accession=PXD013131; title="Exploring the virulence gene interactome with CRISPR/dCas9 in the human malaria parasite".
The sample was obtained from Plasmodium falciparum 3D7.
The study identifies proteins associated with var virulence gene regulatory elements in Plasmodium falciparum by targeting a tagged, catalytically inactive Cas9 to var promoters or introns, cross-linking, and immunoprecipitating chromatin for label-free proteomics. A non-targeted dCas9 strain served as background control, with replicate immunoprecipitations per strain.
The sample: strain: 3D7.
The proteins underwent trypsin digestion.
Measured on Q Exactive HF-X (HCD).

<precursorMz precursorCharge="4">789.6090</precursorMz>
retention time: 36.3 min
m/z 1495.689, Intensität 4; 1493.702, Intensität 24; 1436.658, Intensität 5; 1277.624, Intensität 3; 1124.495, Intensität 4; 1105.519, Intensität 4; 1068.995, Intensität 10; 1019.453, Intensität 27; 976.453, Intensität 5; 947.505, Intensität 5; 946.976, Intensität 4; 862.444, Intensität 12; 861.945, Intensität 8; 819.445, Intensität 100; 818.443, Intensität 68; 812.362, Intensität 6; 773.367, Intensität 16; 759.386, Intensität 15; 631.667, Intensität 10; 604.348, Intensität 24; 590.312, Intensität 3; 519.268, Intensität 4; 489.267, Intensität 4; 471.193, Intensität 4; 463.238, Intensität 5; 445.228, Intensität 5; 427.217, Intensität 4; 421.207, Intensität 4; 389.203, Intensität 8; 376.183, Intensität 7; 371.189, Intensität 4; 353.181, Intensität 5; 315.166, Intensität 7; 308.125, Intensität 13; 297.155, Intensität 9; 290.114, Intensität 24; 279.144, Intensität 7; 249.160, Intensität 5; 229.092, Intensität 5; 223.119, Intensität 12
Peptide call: GSYLNNNQQVGGSNVHMNHQQNNMLNDK
Confidence: 90%
Modifications: none; Chemical formula: C127H199N45O46S2; Theoretical neutral mass: 3154.4057 Da; Error: +0.4 ppm; Share of listed intensity explained: 22%; Backbone bonds with an ion: 7 of 27; From protein: RNA-binding protein, putative (PF3D7_1110400, Q8IIQ7); Protein positions: 351-378; Protein's organism: Plasmodium falciparum; Observed mass: 3154.407 Da
Peaks accounted for: 376.183 -> y3, 489.267 -> y4, 976.453 -> y8, 812.362 -> y13 2+, 1068.995 -> y19 2+, 308.125 -> b3, 421.207 -> b4, 1019.453 -> b9, 1124.495 -> y20-NH3 2+, 290.114 -> b3-H2O, 471.193 -> int(NNNQ)